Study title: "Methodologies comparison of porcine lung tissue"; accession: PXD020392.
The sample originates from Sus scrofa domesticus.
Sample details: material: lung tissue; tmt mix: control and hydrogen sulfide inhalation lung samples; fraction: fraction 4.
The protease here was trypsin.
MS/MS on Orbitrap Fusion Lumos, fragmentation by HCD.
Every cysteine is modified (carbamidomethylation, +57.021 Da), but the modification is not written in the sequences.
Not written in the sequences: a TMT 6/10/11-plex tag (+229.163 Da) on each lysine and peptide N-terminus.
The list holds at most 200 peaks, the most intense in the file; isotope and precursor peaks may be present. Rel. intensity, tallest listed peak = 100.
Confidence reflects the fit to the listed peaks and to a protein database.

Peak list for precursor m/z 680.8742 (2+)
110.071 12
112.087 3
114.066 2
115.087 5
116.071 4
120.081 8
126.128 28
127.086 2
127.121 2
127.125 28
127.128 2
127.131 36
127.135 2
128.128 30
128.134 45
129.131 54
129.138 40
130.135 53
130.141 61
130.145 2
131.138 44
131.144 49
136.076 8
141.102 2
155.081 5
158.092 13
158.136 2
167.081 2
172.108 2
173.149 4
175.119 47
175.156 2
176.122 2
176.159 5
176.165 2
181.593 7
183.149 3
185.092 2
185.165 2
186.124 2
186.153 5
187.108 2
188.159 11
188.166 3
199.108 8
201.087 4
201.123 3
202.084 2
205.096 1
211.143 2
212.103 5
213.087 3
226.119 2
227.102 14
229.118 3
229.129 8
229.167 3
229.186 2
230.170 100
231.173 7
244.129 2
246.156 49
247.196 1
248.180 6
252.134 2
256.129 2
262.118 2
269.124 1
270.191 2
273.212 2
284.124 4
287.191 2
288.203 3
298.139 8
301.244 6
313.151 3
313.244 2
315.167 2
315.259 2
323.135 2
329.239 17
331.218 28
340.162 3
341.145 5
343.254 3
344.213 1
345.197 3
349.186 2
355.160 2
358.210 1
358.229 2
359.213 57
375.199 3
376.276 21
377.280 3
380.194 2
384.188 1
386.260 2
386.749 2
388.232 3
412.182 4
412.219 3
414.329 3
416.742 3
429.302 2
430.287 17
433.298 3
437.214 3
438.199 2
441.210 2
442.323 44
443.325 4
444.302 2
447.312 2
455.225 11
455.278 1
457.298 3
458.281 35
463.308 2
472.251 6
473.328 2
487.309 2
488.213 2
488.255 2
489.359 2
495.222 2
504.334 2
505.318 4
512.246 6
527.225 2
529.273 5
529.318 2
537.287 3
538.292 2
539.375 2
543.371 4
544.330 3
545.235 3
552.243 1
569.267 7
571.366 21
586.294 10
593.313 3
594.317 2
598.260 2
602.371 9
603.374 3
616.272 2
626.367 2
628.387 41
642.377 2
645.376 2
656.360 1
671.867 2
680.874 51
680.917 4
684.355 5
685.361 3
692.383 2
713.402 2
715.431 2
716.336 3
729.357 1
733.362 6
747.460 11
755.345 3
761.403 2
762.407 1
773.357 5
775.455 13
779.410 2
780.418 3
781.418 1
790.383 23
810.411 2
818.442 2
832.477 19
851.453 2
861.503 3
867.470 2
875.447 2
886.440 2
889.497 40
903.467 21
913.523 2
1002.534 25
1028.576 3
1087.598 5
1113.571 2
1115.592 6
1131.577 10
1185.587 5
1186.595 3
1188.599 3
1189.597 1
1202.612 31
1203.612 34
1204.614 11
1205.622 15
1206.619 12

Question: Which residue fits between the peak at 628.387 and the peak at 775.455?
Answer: The gap amounts to 147.068; the matching residue is phenylalanine (F) at residue mass 147.068.

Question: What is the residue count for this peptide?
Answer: The peptide has 11 residues.

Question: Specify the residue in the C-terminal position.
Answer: Arginine, written R.

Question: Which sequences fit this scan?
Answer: EVLGFGGPEAR
How sure: high, 99%
Not ruled out: nothing close

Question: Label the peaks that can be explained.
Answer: 112.087 -> immonium R-NH3; 120.081 -> immonium F; 126.128 -> tag reporter; 127.086 -> GP-CO internal; 127.121 -> tag reporter; 127.125 -> tag reporter; 127.128 -> tag reporter; 127.131 -> tag reporter; 127.135 -> tag reporter; 128.128 -> tag reporter; 128.134 -> tag reporter; 129.131 -> tag reporter; 129.138 -> tag reporter; 130.135 -> tag reporter; 130.141 -> tag reporter; 130.145 -> tag reporter; 131.138 -> tag reporter; 131.144 -> tag reporter; 155.081 -> GP internal; 158.092 -> y1-NH3; 175.119 -> y1; 176.122 -> y1 iso1; 199.108 -> PE-CO internal; 201.087 -> EA internal; 205.096 -> GF internal; 212.103 -> GGP internal; 227.102 -> PE internal; 229.129 -> y2-NH3; 230.170 -> whole tag; 231.173 -> whole tag iso1; 246.156 -> y2; 262.118 -> GFG internal; 284.124 -> GPE internal; 298.139 -> PEA internal; 331.218 -> a1; 341.145 -> GGPE internal; 355.160 -> GPEA internal; 359.213 -> b1; 375.199 -> y3; 430.287 -> a2; 455.225 -> y4-NH3; 458.281 -> b2; 472.251 -> y4; 512.246 -> y5-NH3; 529.273 -> y5; 543.371 -> a3; 569.267 -> y6-NH3; 571.366 -> b3; 586.294 -> y6; 628.387 -> b4; 671.867 -> precursor-H2O++; 680.874 -> precursor++; 716.336 -> y7-NH3; 733.362 -> y7; 747.460 -> a5; 773.357 -> y8-NH3; 775.455 -> b5; 790.383 -> y8; 832.477 -> b6; 861.503 -> a7; 886.440 -> y9-NH3; 889.497 -> b7; 903.467 -> y9; 1002.534 -> y10; 1087.598 -> a9; 1115.592 -> b9

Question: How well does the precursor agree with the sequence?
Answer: Calculated m/z 680.8748 implies an error of -0.8 ppm.

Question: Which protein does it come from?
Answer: 1-phosphatidylinositol 4,5-bisphosphate phosphodiesterase (PLCB3, F1RQ08), residues 88 to 98 (other genes whose proteins hold it: 15).

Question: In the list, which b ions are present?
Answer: b1, b2, b3, b4, b5, b6, b7 and b9.